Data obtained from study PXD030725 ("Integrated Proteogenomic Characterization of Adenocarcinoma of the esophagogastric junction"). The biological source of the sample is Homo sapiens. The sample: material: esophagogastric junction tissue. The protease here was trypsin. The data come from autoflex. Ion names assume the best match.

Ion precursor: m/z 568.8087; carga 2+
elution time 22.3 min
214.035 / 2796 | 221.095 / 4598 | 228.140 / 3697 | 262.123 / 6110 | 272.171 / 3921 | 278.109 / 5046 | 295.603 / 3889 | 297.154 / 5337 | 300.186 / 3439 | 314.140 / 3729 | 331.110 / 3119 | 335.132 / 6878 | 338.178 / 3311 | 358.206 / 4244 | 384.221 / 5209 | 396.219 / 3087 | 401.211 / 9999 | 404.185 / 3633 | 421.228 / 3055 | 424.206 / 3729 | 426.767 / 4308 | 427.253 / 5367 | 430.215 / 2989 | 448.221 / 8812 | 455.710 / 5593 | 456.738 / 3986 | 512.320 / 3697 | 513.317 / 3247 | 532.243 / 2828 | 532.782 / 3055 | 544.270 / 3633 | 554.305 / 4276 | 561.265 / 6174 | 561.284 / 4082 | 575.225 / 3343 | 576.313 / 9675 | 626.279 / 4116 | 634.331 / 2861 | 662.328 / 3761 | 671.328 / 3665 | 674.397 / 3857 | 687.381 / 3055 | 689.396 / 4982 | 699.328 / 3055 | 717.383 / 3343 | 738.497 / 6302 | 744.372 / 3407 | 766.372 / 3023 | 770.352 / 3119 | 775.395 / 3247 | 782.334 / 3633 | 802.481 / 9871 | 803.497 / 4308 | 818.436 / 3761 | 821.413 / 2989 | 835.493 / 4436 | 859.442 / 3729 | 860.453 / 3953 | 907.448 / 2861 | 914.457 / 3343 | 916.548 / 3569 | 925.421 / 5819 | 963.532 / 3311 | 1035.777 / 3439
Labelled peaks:
576.313: y5+
802.481: y7+ +LL
221.095: b2+ +GY
335.132: b3+ +N
448.221: b4+ +L
689.396: b6+ +LK
384.221: y4-CH4SO+
512.320: y5-CH4SO+
430.215: b4-H2O+
544.270: b5-NH3+
Best hit: GYNLLKPM[Oxidation]GK
P(correct): 0.99
Modifications: oxidation on M8; Matched intensity: 22%; Bonds covered: 5 of 9; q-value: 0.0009; Protein: Synaptic vesicle membrane protein VAT-1 homolog (VAT1, Q99536)